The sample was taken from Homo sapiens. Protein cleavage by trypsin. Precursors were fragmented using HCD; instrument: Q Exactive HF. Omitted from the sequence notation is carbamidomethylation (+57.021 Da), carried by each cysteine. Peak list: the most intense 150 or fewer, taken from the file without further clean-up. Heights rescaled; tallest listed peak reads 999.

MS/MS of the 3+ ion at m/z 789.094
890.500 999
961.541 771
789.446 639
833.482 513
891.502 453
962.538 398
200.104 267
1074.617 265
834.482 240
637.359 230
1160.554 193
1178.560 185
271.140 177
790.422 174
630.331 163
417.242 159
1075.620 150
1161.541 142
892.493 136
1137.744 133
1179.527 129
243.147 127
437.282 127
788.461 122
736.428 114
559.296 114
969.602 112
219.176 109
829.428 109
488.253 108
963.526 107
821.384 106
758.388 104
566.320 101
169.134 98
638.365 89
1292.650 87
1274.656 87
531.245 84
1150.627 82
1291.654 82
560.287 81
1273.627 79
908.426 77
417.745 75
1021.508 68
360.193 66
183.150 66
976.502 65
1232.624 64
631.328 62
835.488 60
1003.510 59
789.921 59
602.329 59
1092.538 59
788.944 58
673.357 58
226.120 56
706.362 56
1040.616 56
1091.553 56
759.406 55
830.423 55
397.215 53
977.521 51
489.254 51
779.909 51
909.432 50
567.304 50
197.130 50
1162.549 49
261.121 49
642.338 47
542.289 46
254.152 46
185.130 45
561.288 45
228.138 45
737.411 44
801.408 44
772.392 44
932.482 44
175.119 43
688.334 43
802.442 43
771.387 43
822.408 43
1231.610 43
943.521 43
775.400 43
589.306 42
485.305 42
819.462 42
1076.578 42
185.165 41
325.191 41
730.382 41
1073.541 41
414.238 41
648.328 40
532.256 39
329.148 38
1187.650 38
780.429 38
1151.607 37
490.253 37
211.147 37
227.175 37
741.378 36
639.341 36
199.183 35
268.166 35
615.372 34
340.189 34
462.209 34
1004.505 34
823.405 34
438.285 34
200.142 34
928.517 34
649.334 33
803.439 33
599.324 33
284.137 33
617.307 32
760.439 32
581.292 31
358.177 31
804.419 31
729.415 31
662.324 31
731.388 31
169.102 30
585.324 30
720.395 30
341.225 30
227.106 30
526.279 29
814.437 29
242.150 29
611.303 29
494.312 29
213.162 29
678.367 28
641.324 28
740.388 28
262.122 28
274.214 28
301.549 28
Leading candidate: AGAAPYVQAFDSLLAGPVAEYLK[Methyl]
Probability: 75%
Also possible: AGAAPYVQAFDSLLAGPVAE[Methyl]YLK (prob. 5%)
These differ only in where the modification sits.
Observed mass: 2364.260 Da
Matched peaks (first sequence): 169.134 = int(PV-CO), 185.130 = int(LA), 197.130 = int(PV), 199.183 = int(LL-CO), 200.104 = b3, 200.142 = int(VQ-CO), 226.120 = int(AGP), 227.175 = int(LL), 228.138 = int(VQ), 242.150 = int(LAG), 243.147 = a4, 254.152 = int(GPV), 268.166 = int(PVA), 271.140 = b4, 274.214 = y2, 325.191 = int(AGPV), 360.193 = int(PYV), 417.242 = y7^2+, 417.745 = y7^2+ 13C, 437.282 = y3, 438.285 = y3 13C, 488.253 = int(PYVQ), 489.254 = int(PYVQ) 13C, 566.320 = y4, 602.329 = a7, 630.331 = b7, 637.359 = y5, 638.365 = y5 13C, 673.357 = int(PVAEYL), 706.362 = int(PYVQAF), 736.428 = y6, 740.388 = b8-H2O, 758.388 = b8, 829.428 = b9, 833.482 = y7, 834.482 = y7 13C, 835.488 = y7 13C2, 890.500 = y8, 891.502 = y8 13C, 943.521 = y9-H2O, 961.541 = y9, 962.538 = y9 13C, 976.502 = b10, 1074.617 = y10, 1075.620 = y10 13C, 1160.554 = b12-H2O, 1161.541 = b12-NH3, 1162.549 = b12-NH3 13C, 1178.560 = b12, 1273.627 = b13-H2O, 1291.654 = b13, 1292.650 = b13 13C